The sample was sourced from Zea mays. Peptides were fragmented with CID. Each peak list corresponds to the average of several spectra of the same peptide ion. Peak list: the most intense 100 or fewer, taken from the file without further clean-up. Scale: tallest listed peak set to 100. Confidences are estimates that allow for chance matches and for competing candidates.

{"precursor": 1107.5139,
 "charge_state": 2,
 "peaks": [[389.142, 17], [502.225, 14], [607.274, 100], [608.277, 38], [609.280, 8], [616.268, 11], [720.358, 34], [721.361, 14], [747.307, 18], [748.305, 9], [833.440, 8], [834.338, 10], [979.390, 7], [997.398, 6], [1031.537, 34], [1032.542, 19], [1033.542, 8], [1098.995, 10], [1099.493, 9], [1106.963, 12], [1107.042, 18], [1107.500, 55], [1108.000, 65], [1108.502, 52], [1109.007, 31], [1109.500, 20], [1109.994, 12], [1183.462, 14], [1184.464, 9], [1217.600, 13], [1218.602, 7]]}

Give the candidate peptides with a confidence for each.
C[Carbamidomethyl]DLINMSYGEPTLLPDYGR, 99%

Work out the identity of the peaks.
389.142 b3, 502.225 b4, 607.274 y5, 608.277 y5 M+1, 609.280 y5 M+2, 616.268 b5, 720.358 y6, 721.361 y6 M+1, 747.307 b6, 748.305 b6 M+1, 833.440 y7, 834.338 b7, 979.390 b8-H2O, 997.398 b8, 1031.537 y9, 1032.542 y9 M+1, 1033.542 y9 M+2, 1098.995 precursor-NH3^2, 1099.493 precursor-NH3^2 M+1, 1107.500 precursor^2, 1108.000 precursor^2 M+1, 1108.502 precursor^2 M+2, 1109.007 precursor^2 M+3, 1183.462 b10, 1184.464 b10 M+1, 1217.600 y11, 1218.602 y11 M+1

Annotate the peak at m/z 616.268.
m/z 616.268 is assigned as b5, that is, the first 5 residues (CDLIN), charge 1+.

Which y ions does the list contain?
y5, y6, y7, y9 and y11.

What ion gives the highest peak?
Assignment for m/z 607.274: y5, i.e. the last 5 residues (PDYGR), charge 1+.